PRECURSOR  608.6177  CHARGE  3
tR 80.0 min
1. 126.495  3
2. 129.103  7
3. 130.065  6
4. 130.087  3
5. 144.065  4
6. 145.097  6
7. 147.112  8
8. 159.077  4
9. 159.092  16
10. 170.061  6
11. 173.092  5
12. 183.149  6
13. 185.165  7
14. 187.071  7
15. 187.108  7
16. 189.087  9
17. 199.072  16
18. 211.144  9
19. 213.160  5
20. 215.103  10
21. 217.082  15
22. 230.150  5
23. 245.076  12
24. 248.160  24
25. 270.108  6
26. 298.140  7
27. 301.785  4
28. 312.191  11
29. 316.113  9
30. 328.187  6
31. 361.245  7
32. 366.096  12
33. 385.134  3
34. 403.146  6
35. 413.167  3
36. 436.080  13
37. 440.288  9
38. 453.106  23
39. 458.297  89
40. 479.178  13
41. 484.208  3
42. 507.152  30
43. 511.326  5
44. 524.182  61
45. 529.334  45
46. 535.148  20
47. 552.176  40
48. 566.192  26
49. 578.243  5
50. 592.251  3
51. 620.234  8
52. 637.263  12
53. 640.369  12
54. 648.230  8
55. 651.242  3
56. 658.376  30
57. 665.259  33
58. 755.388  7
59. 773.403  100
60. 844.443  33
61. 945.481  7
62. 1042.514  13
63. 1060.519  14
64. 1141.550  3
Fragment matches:
y7 773.403
y4 458.297
a4 524.182
y5 529.334
b4 552.176
y8 844.443
b5 665.259
y6 658.376
y2 248.160
b3 453.106
DT-H2O internal 199.072
Imm-W 159.092
DT internal 217.082
y10 1060.519
C[Trioxidation]DVL internal 479.178
y10-H2O 1042.514
C[Trioxidation]DV internal 366.096
y6-H2O 640.369
a5 637.263
DE internal 245.076
PLT internal 312.191
DV internal 215.103
ADE internal 316.113
DT-CO internal 189.087
y4-H2O 440.288
PL internal 211.144
y1 147.112
y1-H2O 129.103
EAP internal 298.140
y7-H2O 755.388
y3 361.245
VL-CO internal 185.165
y9 945.481
AD internal 187.071
DV-CO internal 187.108
TA-CO internal 145.097
DVL internal 328.187
PL-CO internal 183.149
DTAD internal 403.146
y5-H2O 511.326
y2-H2O 230.150
TA internal 173.092
VL internal 213.160
AD-CO internal 159.077
y1-NH3 130.087
DEAP internal 413.167
First choice: WC[Trioxidation]DVLVDTADEAPLTK (strong)
Modifications: trioxidation on C2 | Monoisotopic mass: 1822.8295 Da | Mass error: +1.0 ppm | Explained intensity: 84% | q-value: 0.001 | Protein match: Fruit body lectin homologue (tap1, Q50IV4) | Residues: 76-91 | Measured neutral mass: 1822.831 Da

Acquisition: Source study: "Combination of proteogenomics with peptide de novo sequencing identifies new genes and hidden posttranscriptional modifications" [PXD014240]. The sample under study is from Sordaria macrospora. Sample details: strain: R19027 (wild type); genotype: wild type; genome: PRJNA391581; material: mycelium; time: 7 days; medium: BMM liquid medium; method: trypsin digestion, pH 8. Protease for the digest: trypsin.